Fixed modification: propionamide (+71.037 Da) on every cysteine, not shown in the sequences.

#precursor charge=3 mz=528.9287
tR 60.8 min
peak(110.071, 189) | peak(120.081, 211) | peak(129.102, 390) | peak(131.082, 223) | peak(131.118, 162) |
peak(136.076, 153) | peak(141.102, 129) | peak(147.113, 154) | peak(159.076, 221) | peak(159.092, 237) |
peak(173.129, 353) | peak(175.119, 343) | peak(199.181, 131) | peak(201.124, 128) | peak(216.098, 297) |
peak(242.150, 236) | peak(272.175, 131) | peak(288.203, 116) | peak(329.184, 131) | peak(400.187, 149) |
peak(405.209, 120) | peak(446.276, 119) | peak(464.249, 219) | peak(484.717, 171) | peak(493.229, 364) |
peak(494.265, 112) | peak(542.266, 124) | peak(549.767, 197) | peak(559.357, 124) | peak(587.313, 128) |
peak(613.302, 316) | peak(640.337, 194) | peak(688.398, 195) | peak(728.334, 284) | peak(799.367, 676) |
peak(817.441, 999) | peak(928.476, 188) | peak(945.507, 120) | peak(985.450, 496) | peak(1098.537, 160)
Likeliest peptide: ASSQLLWADAHTER
Confidence: 0.99
Mass error: -3.1 ppm | Intensity explained: 53% | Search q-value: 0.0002 | From protein: Low-density lipoprotein receptor-related protein 4 (LRP4, O75096) | Residues: 1221-1234 | Organism: Homo sapiens | Precursor neutral mass: 1583.764 Da | Stretches of unproven order: A1-S2, S3-L5, T12-E13
Labelled peaks:
110.071 → imm. H
131.082 → a2
159.076 → b2
159.092 → imm. W
175.119 → y1
216.098 → int SQ
242.150 → int QL
329.184 → int SQL
400.187 → y7++
405.209 → y3
484.717 → y8-NH3++
493.229 → y8++
542.266 → y4
549.767 → y9++
613.302 → y5
728.334 → y6
799.367 → y7
985.450 → y8
1098.537 → y9

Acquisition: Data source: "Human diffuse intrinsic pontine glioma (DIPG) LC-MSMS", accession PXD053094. Organism of origin: Homo sapiens. The study examines how H3.3K27M oncohistones drive CREB5/ID1 expression to sustain stem-like states in diffuse intrinsic pontine glioma cells, and how CREB5 cooperates with BRG1. Flag-tag immunoprecipitation coupled with mass spectrometry was used to identify interaction partners of a Flag-tagged bait, compared with an empty-vector control. Conditions of this sample: material: anti-Flag immunoprecipitate from whole-cell lysate; extract: Flag affinity pull-down, SDS-PAGE gel bands. The proteins were cleaved with trypsin. Instrument: Q Exactive HF; fragmentation: HCD.